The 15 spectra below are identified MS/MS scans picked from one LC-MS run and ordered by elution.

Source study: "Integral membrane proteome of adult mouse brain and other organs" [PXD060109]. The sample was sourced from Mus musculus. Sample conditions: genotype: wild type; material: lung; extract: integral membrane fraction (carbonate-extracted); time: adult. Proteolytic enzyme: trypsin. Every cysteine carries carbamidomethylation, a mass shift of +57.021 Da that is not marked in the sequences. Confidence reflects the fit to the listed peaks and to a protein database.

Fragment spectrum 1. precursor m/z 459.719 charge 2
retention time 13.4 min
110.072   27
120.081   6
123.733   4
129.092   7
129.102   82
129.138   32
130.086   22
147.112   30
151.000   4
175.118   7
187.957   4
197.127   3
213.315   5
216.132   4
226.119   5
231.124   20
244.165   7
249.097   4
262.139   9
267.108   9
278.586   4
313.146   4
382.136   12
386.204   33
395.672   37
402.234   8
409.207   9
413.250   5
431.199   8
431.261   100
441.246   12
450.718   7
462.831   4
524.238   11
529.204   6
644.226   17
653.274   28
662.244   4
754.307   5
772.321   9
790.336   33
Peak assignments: immonium H (110.072) | immonium F (120.081) | y1-18 (129.102) | y1-17 (130.086) | y1 (147.112) | y2 (262.139) | internal-HED (382.136) | y6^2 (395.672) | y3 (409.207) | prec-18^2 (450.718) | y4 (524.238) | internal-HEDF (529.204) | y5 (653.274) | b6-18 (754.307) | b6 (772.321) | y6 (790.336)
Putative IDs: {"KHEDFDK": "very strong, 99%"}
Modifications: none | Molecular formula: C40H59N11O14 | Calculated monoisotopic mass: 917.4243 Da

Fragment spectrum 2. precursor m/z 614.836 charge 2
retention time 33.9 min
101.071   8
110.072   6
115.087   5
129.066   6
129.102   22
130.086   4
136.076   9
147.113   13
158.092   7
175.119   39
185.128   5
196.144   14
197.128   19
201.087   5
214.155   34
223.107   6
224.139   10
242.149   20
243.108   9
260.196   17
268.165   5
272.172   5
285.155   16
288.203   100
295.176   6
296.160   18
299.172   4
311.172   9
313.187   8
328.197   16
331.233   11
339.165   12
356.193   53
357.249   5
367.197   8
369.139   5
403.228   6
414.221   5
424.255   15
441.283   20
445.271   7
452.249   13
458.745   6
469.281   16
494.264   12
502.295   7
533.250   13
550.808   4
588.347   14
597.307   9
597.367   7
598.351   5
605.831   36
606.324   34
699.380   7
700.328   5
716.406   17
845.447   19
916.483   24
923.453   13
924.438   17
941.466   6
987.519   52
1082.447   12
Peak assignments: a1 (101.071) | y1-17 (158.092) | y1 (175.119) | internal-LA (185.128) | internal-AE (201.087) | a2 (214.155) | b2-18 (224.139) | b2 (242.149) | y2 (288.203) | b3-18 (295.176) | b3-17 (296.160) | b3 (313.187) | b4-17 (367.197) | y3 (403.228) | y7-18^2 (414.221) | y8^2 (458.745) | y9^2 (494.264) | y10^2 (550.808) | y5 (588.347) | prec-18^2 (605.831) | prec-17^2 (606.324) | y6-17 (699.380) | y6 (716.406) | y7 (845.447) | y8 (916.483) | b9-18 (923.453) | b9-17 (924.438) | b9 (941.466) | y9 (987.519)
Putative IDs: {"QLAAEQGKDIR": "very strong, 99%"}
Modifications: none | Molecular formula: C51H89N17O18 | Calculated monoisotopic mass: 1227.6571 Da

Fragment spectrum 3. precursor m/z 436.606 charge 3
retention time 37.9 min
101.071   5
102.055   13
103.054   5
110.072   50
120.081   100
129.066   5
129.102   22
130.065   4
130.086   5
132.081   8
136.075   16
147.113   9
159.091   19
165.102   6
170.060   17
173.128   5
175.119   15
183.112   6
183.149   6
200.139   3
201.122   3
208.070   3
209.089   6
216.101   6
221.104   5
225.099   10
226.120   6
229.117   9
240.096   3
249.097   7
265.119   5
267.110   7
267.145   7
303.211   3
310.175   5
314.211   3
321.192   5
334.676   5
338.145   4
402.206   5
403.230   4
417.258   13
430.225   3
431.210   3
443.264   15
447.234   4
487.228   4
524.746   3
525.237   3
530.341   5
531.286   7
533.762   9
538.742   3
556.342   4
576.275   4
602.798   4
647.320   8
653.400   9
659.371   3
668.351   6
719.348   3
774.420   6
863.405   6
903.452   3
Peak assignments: immonium Q (101.071) | b2^2 (129.102) | y1-17 (130.086) | y1 (147.113) | y2-18 (200.139) | y2-17 (201.122) | y4 (443.264) | b5 (556.342) | y6 (653.400)
Putative IDs: {"KKPTTVPLPQAK": "strong, 90%"}
Modifications: none | Molecular formula: C60H106N16O16 | Calculated monoisotopic mass: 1306.7973 Da

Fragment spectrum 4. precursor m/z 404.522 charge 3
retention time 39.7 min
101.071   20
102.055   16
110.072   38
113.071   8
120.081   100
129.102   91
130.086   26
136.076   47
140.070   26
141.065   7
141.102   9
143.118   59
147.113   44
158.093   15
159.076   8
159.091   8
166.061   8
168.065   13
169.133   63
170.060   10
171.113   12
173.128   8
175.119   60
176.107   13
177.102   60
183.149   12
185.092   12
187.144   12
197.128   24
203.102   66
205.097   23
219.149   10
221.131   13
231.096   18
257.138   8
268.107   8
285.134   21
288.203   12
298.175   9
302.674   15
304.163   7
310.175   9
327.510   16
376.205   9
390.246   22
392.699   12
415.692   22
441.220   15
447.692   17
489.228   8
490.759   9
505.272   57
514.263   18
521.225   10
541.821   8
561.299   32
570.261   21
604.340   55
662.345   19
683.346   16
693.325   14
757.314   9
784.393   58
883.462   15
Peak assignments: immonium H (110.072) | immonium F (120.081) | y1-18 (129.102) | y1-17 (130.086) | immonium Y (136.076) | a2 (143.118) | y1 (147.113) | b2 (171.113) | y2 (310.175) | y7-64^2 (415.692) | y7^2 (447.692) | y8-64^2 (489.228) | y8^2 (521.225) | y6 (757.314)
Putative IDs: {"AVFHM[Oxidation]DNAYK": "very strong, 99%"}
Modifications: oxidation on M5 | Molecular formula: C54H78N14O16S | Calculated monoisotopic mass: 1210.5441 Da
Apparently also in the isolation window: TEPVTLEHER (3+), giving y1 (175.119) | b2 (231.096) | y2 (304.163) | y3 (441.220) | y4 (570.261) | y5 (683.346) | y6 (784.393) | y7 (883.462)

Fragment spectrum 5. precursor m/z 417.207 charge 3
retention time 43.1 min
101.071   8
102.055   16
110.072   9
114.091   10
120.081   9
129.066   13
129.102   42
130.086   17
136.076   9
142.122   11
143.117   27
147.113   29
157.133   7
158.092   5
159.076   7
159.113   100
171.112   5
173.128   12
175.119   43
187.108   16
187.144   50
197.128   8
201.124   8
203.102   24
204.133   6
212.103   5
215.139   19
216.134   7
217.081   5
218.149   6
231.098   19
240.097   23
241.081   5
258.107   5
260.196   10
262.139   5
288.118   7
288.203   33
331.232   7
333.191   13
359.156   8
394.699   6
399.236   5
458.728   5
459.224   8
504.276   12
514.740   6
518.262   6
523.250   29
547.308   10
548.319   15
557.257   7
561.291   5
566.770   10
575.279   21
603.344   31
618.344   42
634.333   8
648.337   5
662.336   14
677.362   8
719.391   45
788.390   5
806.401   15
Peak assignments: immonium Q (101.071) | immonium E (102.055) | y1-18 (129.102) | y1-17 (130.086) | y1 (147.113) | a2 (159.113) | b2 (187.108) | y2 (333.191) | y6-18^2 (394.699) | y7-18^2 (458.728) | y7-17^2 (459.224) | y8-18^2 (523.250) | y4 (548.319) | y5 (677.362) | y6-18 (788.390) | y6 (806.401)
Putative IDs: {"SVEQEESKWK": "very strong, 99%"}
Modifications: none | Molecular formula: C54H84N14O20 | Calculated monoisotopic mass: 1248.5986 Da
Apparently also in the isolation window: ITASEALK (2+), giving b2 (215.139) | y2 (260.196) | y3 (331.232) | y5 (547.308) | y6 (618.344) | y7 (719.391)

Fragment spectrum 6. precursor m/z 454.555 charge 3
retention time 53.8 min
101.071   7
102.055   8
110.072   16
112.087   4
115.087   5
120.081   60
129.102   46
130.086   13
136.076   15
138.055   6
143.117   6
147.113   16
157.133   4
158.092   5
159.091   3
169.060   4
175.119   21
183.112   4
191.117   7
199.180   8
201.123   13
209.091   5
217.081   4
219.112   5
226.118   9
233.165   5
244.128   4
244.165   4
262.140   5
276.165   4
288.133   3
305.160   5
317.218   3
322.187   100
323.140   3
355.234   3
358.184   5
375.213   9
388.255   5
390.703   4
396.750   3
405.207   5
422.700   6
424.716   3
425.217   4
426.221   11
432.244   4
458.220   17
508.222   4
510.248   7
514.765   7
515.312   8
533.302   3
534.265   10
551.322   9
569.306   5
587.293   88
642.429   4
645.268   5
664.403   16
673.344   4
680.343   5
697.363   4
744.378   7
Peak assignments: immonium Q (101.071) | a1 (102.055) | immonium H (110.072) | immonium F (120.081) | y1-18 (129.102) | y1-17 (130.086) | y1 (147.113) | b2-18 (169.060) | y2-18 (244.128) | y2 (262.140) | y7-64^2 (390.703) | y7^2 (422.700) | y8-64^2 (426.221) | y4 (432.244) | y8^2 (458.220) | y9^2 (514.765) | y5 (569.306) | y6-17 (680.343) | y6 (697.363)
Putative IDs: {"EGFLAM[Oxidation]QHAVDK": "very strong, 99%"}
Modifications: oxidation on M6 | Molecular formula: C59H92N16O19S | Calculated monoisotopic mass: 1360.6445 Da

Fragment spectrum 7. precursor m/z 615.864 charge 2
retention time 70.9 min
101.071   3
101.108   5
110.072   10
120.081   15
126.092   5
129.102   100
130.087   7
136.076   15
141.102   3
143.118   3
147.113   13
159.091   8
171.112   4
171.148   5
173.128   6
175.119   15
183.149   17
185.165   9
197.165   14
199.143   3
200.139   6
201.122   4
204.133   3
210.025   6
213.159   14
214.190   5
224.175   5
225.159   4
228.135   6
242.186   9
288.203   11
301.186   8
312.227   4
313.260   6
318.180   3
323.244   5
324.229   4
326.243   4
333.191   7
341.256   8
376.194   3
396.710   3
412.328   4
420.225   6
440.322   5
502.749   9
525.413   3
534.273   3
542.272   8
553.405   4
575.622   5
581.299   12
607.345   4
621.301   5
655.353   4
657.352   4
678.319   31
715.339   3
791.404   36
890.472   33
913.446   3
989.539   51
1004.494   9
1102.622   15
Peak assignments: a1 (101.108) | y1-18 (129.102) | y1-17 (130.087) | internal-LG-28 (143.118) | y1 (147.113) | immonium W (159.091) | internal-LG (171.112) | internal-VV-28 (171.148) | internal-IV-28 (185.165) | internal-VV (199.143) | internal-IV (213.159) | a2 (214.190) | b2-18 (224.175) | b2-17 (225.159) | b2 (242.186) | internal-IVV (312.227) | a3 (313.260) | b3-18 (323.244) | b3-17 (324.229) | y2 (333.191) | b3 (341.256) | a4 (412.328) | y3 (420.225) | b4 (440.322) | a5 (525.413) | b5 (553.405) | prec-17^2 (607.345) | y5 (621.301) | y6 (678.319) | y7 (791.404) | y8 (890.472) | y9 (989.539) | y10 (1102.622)
Putative IDs: {"KIVVLGSNSWK": "very strong, 99%"}
Modifications: none | Molecular formula: C57H95N15O15 | Calculated monoisotopic mass: 1229.7132 Da

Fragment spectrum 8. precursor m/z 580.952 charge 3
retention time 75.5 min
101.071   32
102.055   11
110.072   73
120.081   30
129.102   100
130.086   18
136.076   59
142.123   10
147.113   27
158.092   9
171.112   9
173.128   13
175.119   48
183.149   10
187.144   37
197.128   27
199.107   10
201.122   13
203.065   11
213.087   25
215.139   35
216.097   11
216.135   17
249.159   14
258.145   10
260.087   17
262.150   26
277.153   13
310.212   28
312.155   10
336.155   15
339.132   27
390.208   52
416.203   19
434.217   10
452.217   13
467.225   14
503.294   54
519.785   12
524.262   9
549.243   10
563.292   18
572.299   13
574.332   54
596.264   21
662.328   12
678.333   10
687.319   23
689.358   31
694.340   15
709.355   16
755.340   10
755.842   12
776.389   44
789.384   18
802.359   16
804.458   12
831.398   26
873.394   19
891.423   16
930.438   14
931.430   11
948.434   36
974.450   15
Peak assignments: immonium Q (101.071) | immonium Y (136.076) | y1-17 (158.092) | y1 (175.119) | a2 (187.144) | b2-18 (197.128) | internal-DS (203.065) | b2 (215.139) | internal-SQ (216.097) | internal-LY-28 (249.159) | internal-GDS (260.087) | y2 (262.150) | internal-LY (277.153) | b3-18 (310.212) | y3 (390.208) | y4 (503.294) | y5 (574.332) | y6 (689.358) | y14-17^2 (755.340) | y14-17^2+i (755.842) | y7 (776.389) | y8-18 (873.394) | y8 (891.423) | y9-18 (930.438) | y9 (948.434)
Putative IDs: {"ITLYSSQGDSDALQSR": "very strong, 99%"}
Modifications: none | Molecular formula: C72H117N21O29 | Calculated monoisotopic mass: 1739.8326 Da

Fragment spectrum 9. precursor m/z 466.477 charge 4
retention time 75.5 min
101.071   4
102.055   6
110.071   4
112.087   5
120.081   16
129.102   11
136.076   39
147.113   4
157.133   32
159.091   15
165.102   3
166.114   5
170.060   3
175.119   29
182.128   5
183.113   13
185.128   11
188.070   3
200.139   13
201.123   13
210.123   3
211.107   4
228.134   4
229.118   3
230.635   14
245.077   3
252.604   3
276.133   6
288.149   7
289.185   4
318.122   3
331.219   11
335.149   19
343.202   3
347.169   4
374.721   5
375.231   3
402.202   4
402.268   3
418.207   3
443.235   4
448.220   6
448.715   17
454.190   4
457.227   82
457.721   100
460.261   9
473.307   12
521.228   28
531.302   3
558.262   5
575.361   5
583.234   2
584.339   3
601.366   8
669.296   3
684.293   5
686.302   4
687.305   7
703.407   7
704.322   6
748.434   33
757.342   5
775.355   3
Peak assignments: immonium E (102.055) | immonium H (110.071) | immonium R-17 (112.087) | immonium Y (136.076) | immonium W (159.091) | y1 (175.119) | y3-17^2 (252.604) | y2-17 (318.122) | y2 (335.149) | y3 (521.228) | y4 (684.293)
Putative IDs: {"IKHLLEEDGGSYWCR": "strong, 90%"}
Modifications: only the fixed ones | Molecular formula: C82H123N23O25S | Calculated monoisotopic mass: 1861.8781 Da
Apparently also in the isolation window: AIFQAIAAK (2+), giving y1 (147.113) | b2 (185.128) | y3 (289.185) | y4 (402.268) | y5 (473.307) | y6 (601.366) | y7 (748.434)

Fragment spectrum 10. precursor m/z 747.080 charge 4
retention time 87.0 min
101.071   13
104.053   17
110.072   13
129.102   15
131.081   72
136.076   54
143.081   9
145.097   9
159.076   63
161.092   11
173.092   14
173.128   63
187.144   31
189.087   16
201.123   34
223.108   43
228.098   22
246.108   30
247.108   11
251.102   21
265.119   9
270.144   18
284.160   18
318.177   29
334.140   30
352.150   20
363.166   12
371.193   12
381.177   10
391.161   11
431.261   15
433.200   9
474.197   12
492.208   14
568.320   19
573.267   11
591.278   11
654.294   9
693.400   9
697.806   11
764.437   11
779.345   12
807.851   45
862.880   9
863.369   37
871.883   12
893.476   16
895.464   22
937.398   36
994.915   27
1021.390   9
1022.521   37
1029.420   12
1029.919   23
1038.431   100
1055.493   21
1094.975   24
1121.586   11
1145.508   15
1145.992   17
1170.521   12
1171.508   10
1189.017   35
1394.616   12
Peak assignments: immonium Q (101.071) | immonium M (104.053) | immonium H (110.072) | y1-18 (129.102) | a2 (131.081) | immonium Y (136.076) | b2 (159.076) | internal-ST-28 (161.092) | internal-TV-28 (173.128) | internal-ST (189.087) | internal-TV (201.123) | internal-SY-28 (223.108) | b3-18 (228.098) | b3 (246.108) | internal-YT-18 (247.108) | internal-SY (251.102) | internal-YT (265.119) | y3 (318.177) | internal-SYT-18 (334.140) | internal-SYT (352.150) | b4-18 (391.161) | y4 (431.261) | b5-18 (492.208) | y5 (568.320) | b6-18 (591.278) | y11^2 (654.294) | y12^2 (697.806) | y13^2 (779.345) | y14^2 (807.851) | y15-18^2 (862.880) | y15-17^2 (863.369) | y15^2 (871.883) | y8 (895.464) | y16^2 (937.398) | y17^2 (994.915) | y18-18^2 (1029.420) | y18-17^2 (1029.919) | y18^2 (1038.431) | y9 (1055.493) | y19^2 (1094.975) | y10 (1170.521) | y21^2 (1189.017) | y12 (1394.616)
Putative IDs: {"SASYTVSTISDMQGYSHDCPTEHLNGK": "very strong, 99%"}
Modifications: only the fixed ones | Molecular formula: C124H189N35O47S2 | Calculated monoisotopic mass: 2984.2917 Da

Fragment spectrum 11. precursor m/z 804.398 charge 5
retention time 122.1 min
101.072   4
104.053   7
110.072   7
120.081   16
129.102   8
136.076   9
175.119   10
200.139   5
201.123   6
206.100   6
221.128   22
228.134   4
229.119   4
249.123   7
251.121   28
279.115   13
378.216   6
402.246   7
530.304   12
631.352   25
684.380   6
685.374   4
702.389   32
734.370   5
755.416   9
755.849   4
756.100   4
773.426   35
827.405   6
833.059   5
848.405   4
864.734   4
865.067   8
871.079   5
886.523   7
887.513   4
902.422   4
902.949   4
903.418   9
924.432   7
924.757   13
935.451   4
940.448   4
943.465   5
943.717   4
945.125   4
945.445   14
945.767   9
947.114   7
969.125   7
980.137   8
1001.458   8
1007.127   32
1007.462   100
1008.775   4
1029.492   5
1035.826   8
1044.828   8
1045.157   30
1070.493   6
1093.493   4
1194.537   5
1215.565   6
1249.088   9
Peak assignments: immonium Q (101.072) | immonium H (110.072) | immonium F (120.081) | y1 (175.119) | a2 (221.128) | b2 (249.123) | y7-18^2 (378.216) | y3 (402.246) | y4 (530.304) | y5 (631.352) | y6-18 (684.380) | y6 (702.389) | y7-18 (755.416) | y7 (773.426) | b23^3 (864.734) | b23^3+i (865.067) | b24^3 (902.422) | b27^3 (1007.127) | b27^3+i (1007.462) | b28^3 (1044.828) | b11 (1215.565)
Putative IDs: {"TFSEVPDRAPDSRHEEGLDTSHQLQADILAATQNLR": "strong, 90%"}
Modifications: none | Molecular formula: C169H269N53O61 | Calculated monoisotopic mass: 4016.9576 Da

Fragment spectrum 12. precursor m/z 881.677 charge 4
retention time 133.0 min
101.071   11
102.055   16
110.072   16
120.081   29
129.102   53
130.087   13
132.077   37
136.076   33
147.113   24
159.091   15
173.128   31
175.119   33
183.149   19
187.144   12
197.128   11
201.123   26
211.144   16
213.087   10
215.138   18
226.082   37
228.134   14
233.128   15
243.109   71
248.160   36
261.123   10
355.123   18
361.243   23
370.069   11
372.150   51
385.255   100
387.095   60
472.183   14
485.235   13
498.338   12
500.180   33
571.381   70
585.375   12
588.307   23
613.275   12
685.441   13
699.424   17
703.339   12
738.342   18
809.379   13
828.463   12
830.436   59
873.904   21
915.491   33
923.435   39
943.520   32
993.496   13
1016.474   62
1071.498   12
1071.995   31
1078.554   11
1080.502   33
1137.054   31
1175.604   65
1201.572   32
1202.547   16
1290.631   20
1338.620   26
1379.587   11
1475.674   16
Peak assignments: immonium E (102.055) | immonium Y (136.076) | a2 (173.128) | y1 (175.119) | b2 (201.123) | y3 (385.255) | y4 (498.338) | y5 (585.375) | y10^2 (588.307) | b7-18 (703.339) | y7 (828.463) | y8 (915.491) | y9 (1078.554) | y10 (1175.604) | y11 (1290.631)
Putative IDs: {"TVSYNGVLGPECGTEDINLTLDPYSENSIPLR": "strong, 90%"}
Modifications: only the fixed ones | Molecular formula: C152H239N39O55S | Calculated monoisotopic mass: 3522.6824 Da

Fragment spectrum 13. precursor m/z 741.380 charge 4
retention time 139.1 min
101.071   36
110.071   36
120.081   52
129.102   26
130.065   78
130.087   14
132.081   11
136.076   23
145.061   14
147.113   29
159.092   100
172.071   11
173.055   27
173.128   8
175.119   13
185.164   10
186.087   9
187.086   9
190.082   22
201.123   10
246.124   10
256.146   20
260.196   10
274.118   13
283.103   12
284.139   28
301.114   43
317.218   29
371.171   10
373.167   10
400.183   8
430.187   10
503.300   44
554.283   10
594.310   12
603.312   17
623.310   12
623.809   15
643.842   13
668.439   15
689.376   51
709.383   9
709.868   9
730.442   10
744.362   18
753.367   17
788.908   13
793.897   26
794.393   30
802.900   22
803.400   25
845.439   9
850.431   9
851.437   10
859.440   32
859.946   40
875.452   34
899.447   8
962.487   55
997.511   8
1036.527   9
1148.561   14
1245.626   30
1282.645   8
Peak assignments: immonium Q (101.071) | immonium H (110.071) | immonium F (120.081) | y1-18 (129.102) | y1-17 (130.087) | a2 (145.061) | y1 (147.113) | immonium W (159.092) | b2 (173.055) | internal-VT-28 (173.128) | internal-GQ (186.087) | internal-VT (201.123) | internal-WS-28 (246.124) | internal-PW-28 (256.146) | y2 (260.196) | internal-WS (274.118) | b3-18 (283.103) | internal-PW (284.139) | b3 (301.114) | y3 (317.218) | internal-PWS (371.171) | internal-WW (373.167) | b4 (400.183) | internal-WWG (430.187) | y4 (503.300) | y9^2 (623.310) | y9^2+i (623.809) | y5 (689.376) | b7-17 (744.362) | b13^2 (753.367) | b14-18^2 (793.897) | b14-17^2 (794.393) | b14^2 (802.900) | b14^2+i (803.400) | b15-18^2 (850.431) | b15^2 (859.440) | b15^2+i (859.946) | y6 (875.452) | b16-17^2 (899.447) | y7 (962.487) | b9 (997.511) | y8 (1148.561) | y9 (1245.626)
Putative IDs: {"DGQVTFLHVFHHSVLPWSWWWGIK": "very strong, 99%"}
Modifications: none | Molecular formula: C147H196N36O31 | Calculated monoisotopic mass: 2961.4867 Da

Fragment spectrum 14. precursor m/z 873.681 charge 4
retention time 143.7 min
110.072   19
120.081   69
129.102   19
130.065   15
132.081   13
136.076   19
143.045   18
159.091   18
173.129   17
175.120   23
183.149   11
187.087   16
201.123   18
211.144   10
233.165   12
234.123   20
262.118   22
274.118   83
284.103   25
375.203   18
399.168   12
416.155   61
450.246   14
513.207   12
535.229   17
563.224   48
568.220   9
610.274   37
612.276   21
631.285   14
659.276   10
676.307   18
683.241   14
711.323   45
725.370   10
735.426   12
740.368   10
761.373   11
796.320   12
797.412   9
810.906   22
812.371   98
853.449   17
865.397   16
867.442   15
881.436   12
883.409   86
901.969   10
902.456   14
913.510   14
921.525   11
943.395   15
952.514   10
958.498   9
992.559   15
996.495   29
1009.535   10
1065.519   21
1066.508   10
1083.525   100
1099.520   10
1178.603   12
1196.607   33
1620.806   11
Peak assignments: immonium H (110.072) | immonium F (120.081) | immonium W (159.091) | internal-SL-28 (173.129) | y1 (175.120) | internal-LP-28 (183.149) | internal-SL (201.123) | internal-LP (211.144) | internal-NF-28 (234.123) | internal-NF (262.118) | a2 (274.118) | b2-18 (284.103) | internal-NFL (375.203) | internal-PWD (399.168) | b3 (416.155) | y3 (450.246) | internal-PWDN (513.207) | a4 (535.229) | b4 (563.224) | y4 (610.274) | internal-PWDNV (612.276) | b5-17 (659.276) | b5 (676.307) | y5 (711.323) | y6 (812.371) | y7-18 (865.397) | y7 (883.409) | y8 (996.495) | y9-18 (1065.519) | y9 (1083.525) | y10-18 (1178.603) | y10 (1196.607)
Putative IDs: {"DWNFLPLWM[Oxidation]HSLKPWDNVISLATTCFQR": "strong, 90%"}
Modifications: oxidation on M9 | Molecular formula: C162H235N41O42S2 | Calculated monoisotopic mass: 3490.6955 Da

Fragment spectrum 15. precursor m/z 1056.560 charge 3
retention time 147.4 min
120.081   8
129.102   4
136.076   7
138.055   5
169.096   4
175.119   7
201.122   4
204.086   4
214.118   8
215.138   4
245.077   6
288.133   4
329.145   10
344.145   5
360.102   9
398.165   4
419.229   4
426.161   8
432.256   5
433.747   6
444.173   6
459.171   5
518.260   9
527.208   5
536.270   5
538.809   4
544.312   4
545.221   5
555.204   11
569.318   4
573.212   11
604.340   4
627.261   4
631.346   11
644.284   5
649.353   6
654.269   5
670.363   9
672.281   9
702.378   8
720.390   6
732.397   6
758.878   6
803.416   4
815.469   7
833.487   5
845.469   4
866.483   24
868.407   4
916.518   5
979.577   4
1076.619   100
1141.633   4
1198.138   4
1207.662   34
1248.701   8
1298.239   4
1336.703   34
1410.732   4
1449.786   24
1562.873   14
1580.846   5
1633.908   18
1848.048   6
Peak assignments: immonium Y (136.076) | y1 (175.119) | internal-VT (201.122) | b3 (214.118) | internal-TL (215.138) | internal-DE (245.077) | b4 (329.145) | internal-DEV (344.145) | internal-DDE (360.102) | b5-18 (426.161) | y4 (432.256) | y8^2 (433.747) | b5 (444.173) | internal-VDDE (459.171) | y10^2 (538.809) | a6 (545.221) | b6-18 (555.204) | y5 (569.318) | b6 (573.212) | y11^2 (604.340) | a7 (644.284) | b7-18 (654.269) | y6 (670.363) | b7 (672.281) | y8 (866.483) | b9-18 (868.407) | y9 (979.577) | y10 (1076.619) | y21^2 (1141.633) | y11 (1207.662) | y23^2 (1248.701) | y24^2 (1298.239) | y12 (1336.703) | y13 (1449.786) | y14 (1562.873) | y15 (1633.908) | y17 (1848.048)
Putative IDs: {"GGVDDEVTLSAYITIALLEMPLPVTHSAVR": "very strong, 99%"}
Modifications: none | Molecular formula: C141H231N35O45S | Calculated monoisotopic mass: 3166.6584 Da